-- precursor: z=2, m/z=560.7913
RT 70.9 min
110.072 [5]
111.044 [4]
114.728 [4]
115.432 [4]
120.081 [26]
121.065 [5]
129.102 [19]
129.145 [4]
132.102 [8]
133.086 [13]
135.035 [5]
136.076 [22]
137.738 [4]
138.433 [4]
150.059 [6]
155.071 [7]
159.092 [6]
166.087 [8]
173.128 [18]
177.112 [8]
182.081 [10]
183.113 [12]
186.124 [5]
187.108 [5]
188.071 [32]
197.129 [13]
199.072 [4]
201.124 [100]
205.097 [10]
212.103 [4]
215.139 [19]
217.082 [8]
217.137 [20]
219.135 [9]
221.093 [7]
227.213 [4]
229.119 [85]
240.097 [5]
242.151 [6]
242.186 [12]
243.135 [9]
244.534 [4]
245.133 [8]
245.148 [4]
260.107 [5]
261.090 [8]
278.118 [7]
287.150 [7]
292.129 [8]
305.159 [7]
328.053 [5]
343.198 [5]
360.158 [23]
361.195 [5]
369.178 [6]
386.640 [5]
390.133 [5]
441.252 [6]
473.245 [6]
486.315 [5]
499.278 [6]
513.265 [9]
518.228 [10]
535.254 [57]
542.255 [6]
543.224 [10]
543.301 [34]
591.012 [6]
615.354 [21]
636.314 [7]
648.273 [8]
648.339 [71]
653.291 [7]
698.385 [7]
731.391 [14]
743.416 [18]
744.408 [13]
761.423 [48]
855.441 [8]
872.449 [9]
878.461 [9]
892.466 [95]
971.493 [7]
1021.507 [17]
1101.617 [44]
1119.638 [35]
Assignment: VEMLIKEQM
Estimated confidence: 0.99
PTMs: none
Matched intensity: 48%
Bonds covered: 7 of 8
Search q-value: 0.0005
Taxon: Homo sapiens
Order taken from the database: K6-E7
Matched peaks: y1+ at 150.059, a2+ at 201.124, int. ML-CO at 217.137, b2+ at 229.119, int. IK at 242.186, int. ML at 245.133, y2-H2O+ at 260.107, y2-NH3+ at 261.090, y2+ at 278.118, b3+ at 360.158, y3-NH3+ at 390.133, b4+ at 473.245, y4-NH3+ at 518.228, y4+ at 535.254, y5+ at 648.339, y6-H2O+ at 743.416, y6+ at 761.423, y7+ at 892.466, y8+ at 1021.507

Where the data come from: Sample source (organism): Homo sapiens. Frozen tumour tissue was homogenised and lysed in CHAPS. MHC I complexes were immunoprecipitated with W6/32, eluted with acid and peptides desalted on C18 stage tips. Runs used a nanoLC Aurora 25 cm C18 column with a 106 min gradient on an Orbitrap Ascend in DDA mode. Conditions of this sample: material: primary tumor tissue (large intestine); clinical group: colorectal adenocarcinoma; extract: HLA class I peptides (W6/32 immunoprecipitation). The peptides were analyzed without enzymatic digestion. What were the spectra measured on? Orbitrap Ascend.